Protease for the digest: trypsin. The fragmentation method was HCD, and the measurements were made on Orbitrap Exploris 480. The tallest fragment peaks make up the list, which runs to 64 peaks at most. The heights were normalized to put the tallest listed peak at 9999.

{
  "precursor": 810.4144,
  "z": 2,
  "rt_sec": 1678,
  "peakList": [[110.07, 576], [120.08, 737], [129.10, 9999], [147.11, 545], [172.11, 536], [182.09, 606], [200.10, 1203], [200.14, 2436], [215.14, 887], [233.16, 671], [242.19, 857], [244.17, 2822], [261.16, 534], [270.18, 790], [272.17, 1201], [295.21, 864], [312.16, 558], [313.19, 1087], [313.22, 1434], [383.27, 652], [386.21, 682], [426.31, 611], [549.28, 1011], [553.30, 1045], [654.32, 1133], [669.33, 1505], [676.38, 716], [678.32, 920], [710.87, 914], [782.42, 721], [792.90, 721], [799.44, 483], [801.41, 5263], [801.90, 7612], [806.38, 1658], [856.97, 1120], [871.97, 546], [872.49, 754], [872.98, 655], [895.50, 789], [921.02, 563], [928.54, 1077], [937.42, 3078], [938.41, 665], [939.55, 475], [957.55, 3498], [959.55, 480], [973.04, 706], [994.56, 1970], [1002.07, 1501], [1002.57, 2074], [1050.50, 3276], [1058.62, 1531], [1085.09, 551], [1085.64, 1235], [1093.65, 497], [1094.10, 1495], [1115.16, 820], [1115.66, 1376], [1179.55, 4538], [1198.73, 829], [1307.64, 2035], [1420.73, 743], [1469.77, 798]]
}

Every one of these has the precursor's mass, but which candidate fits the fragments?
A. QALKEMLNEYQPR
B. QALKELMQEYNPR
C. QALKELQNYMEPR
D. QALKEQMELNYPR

Pick B, QALKELMQEYNPR. Tally of matched b and y ions: 10 for A, 14 for B, 10 for C and 10 for D.

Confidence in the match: 0.99
Annotated peaks:
172.11 a2+
182.09 b2-H2O+
200.10 b2+
242.19 int LK
272.17 y2+
313.19 b3+
386.21 y3+
549.28 y4+
553.30 b5-NH3+
654.32 y10++
678.32 y5+
710.87 y11++
801.41 prec-H2O++
801.90 prec-NH3++
806.38 y6+
937.42 y7+
1050.50 y8+
1179.55 y9+
1307.64 y10+
1420.73 y11+
Further peaks fit a co-eluting peptide: AKILFLESNTLLKPAIHTYKK (3+, m/z 810.15): y1+ 147.11, b2+ 200.14, b3+ 313.22, b4+ 426.31, y5+ 676.38, y8+ 957.55, y10+ 1198.73